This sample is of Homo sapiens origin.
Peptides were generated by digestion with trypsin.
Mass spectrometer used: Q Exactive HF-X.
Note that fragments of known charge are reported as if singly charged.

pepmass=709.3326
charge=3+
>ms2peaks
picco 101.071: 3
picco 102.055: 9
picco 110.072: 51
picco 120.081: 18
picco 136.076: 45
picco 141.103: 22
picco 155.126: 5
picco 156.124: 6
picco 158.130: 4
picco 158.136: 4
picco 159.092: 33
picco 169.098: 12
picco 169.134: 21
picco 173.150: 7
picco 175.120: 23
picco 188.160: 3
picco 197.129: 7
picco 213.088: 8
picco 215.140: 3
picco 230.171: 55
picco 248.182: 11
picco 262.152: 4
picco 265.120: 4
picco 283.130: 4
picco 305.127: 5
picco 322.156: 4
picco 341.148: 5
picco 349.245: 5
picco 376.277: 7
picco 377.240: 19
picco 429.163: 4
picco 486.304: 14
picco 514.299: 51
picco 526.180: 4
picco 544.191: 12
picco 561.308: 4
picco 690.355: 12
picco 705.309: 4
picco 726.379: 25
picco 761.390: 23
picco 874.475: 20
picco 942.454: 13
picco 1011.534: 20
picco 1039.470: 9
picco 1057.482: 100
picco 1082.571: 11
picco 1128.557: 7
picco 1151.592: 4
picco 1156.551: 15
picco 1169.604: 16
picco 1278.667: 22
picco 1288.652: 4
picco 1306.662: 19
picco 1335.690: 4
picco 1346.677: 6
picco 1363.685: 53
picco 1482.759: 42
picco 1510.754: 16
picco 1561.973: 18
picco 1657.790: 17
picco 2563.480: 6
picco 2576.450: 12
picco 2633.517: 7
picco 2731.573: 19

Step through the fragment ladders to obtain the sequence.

With a charge of 3+, the precursor at m/z 709.3326 amounts to 2124.976 Da as a neutral molecule.

b-ion series, N-terminus onward, starting at 1.007 (a proton):
b 561.308: +560.301 = residues not identified by this step
b 690.355: +129.047 = E
b 761.390: +71.035 = A
b 874.475: +113.085 = L/I
b 1011.534: +137.059 = H
b 1082.571: +71.037 = A
b 1169.604: +87.033 = S
b 1306.662: +137.058 = H
b 1363.685: +57.023 = G
b 1510.754: +147.069 = F
b 1657.790: +147.036 = M(+15.99)
Spacing between the final b ion and MH+ minus water: 450.18 = residues not identified by this step

From these steps alone: [560.301]EALHASHGFM(ox)[450.18]. L is written for L/I.

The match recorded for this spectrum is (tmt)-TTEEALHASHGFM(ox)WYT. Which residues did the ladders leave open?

560.301: (tmt)-TTE, 560.301 by calculation
450.18: WYT, 450.190 by calculation
Calculated mass 2124.978 Da; observed 2124.976 Da.

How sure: 0.99
Explained peaks:
230.171 → cleaved tag
1363.685 → b11+
110.072 → imm H
136.076 → imm Y
1482.759 → a12+
159.092 → imm W
761.390 → b5+
1278.667 → a10+
1011.534 → b7+
874.475 → b6+
1306.662 → b10+
120.081 → imm F
1657.790 → b13+
1169.604 → b9+
1510.754 → b12+
690.355 → b4+
1082.571 → b8+
102.055 → y1-H2O+
561.308 → b3+
1335.690 → a11+
283.130 → y2+
1151.592 → b9-H2O+
1288.652 → b10-H2O+
265.120 → y2-H2O+